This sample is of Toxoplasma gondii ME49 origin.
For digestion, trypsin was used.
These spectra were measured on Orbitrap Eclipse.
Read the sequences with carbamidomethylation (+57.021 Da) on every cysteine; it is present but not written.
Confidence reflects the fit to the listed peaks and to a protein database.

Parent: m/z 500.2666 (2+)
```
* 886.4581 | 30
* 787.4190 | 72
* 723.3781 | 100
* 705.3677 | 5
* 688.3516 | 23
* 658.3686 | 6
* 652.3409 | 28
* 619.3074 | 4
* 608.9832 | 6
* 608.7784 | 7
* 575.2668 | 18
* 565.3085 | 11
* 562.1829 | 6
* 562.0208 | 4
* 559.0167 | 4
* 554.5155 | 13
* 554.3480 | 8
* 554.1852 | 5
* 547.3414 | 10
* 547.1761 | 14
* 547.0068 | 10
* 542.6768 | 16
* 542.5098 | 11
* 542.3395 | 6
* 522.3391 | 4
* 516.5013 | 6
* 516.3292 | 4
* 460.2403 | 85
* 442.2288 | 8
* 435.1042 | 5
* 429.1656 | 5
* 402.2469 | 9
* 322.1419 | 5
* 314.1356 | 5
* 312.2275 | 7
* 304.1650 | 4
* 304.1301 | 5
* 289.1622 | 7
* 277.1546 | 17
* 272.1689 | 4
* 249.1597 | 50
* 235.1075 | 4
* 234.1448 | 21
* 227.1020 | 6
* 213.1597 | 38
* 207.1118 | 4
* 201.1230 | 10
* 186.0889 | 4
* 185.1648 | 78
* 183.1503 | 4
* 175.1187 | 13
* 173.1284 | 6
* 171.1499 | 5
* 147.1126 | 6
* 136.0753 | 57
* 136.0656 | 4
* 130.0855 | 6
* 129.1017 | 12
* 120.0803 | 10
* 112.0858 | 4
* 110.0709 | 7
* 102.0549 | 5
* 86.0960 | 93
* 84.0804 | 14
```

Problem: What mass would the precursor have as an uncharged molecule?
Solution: 998.519 Da, from (m/z − 1.00728) × 2.

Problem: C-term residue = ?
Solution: R (arginine).

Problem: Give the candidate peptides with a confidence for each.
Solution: LYASYLGGR - 99%

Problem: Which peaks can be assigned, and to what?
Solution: 175.1187 (y1 +R), 289.1622 (y3 +GG), 402.2469 (y4 +L), 565.3085 (y5 +Y), 652.3409 (y6 +S), 723.3781 (y7 +A), 277.1546 (b2 +LY), 705.3677 (y7-18), 249.1597 (a2), 304.1301 (int YAS-18), 322.1419 (int YAS), 86.0960 (L/I immonium), 112.0858 (R-17 immonium), 136.0753 (Y immonium)

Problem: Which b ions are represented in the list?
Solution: b2.

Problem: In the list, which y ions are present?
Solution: y1, y3, y4, y5, y6 and y7.

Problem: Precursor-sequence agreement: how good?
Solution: Calculated m/z: 500.2665; error: +0.1 ppm.

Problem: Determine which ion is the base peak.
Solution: The ion observed at m/z 723.3781 is y7. It represents the last 7 residues (ASYLGGR), charge 1+.